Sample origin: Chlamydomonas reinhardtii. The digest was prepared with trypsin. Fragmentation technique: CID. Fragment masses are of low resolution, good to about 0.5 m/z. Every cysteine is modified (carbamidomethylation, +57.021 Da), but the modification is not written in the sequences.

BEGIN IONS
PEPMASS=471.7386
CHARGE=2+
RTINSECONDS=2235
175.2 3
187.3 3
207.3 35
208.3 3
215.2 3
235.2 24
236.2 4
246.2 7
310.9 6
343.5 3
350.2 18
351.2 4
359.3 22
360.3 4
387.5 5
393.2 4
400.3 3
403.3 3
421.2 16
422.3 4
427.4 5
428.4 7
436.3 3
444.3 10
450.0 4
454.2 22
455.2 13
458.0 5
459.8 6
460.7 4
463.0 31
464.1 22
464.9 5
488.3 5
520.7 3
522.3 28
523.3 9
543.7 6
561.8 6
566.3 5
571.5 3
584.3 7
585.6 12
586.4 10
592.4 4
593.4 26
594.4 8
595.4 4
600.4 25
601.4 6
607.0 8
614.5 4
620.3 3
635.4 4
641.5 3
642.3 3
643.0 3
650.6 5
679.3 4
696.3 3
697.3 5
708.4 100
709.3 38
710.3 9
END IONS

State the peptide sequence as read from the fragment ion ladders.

Precursor at m/z 471.7386 and 2+, hence neutral mass 941.463 Da.

y series, C-terminal end first, starting from the mass of water plus a proton (19.018):
y1 175.2: +156.2 = R
y2 246.2: +71.0 = A
y3 359.3: +113.1 = L/I
y4 522.3: +163.0 = Y
y5 593.4: +71.1 = A
y6 708.4: +115.0 = D
Subtracting the last y ion from MH+: 234.1 = a gap that may be A + Y, or F + S, or H + P, or M(+15.99) + S (this step gives no order)

b ions: N-terminus first, starting mass one proton (1.007):
b2 235.2: +234.2 = a gap that may be A + Y, or F + S, or H + P, or M(+15.99) + S (this step gives no order)
b3 350.2: +115.0 = D
b4 421.2: +71.0 = A
b5 584.3: +163.1 = Y
b6 697.3: +113.0 = L/I
The last b ion falls 227.2 short of MH+ minus water, which corresponds to a gap that may be A + R, or K/Q + V, or L/I + N (this step gives no order)

Partial sequence: (234.2 Da)DAYLAR. L is written for L/I.

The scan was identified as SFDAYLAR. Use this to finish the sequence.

- SF: calculated 234.100, observed 234.2
Calculated mass 941.461 Da; observed 941.463 Da.

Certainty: confident, 99%
Explained peaks: y1 175.2, a2 207.3, b2 235.2, y2 246.2, b3 350.2, b3 M+1 351.2, y3 359.3, y3 M+1 360.3, b4-H2O 403.3, b4 421.2, b4 M+1 422.3, p-H2O++ 463.0, y4 522.3, y4 M+1 523.3, b5-H2O 566.3, b5 584.3, y5 593.4, y5 M+1 594.4, b6-H2O 679.3, b6 697.3, y6 708.4, y6 M+1 709.3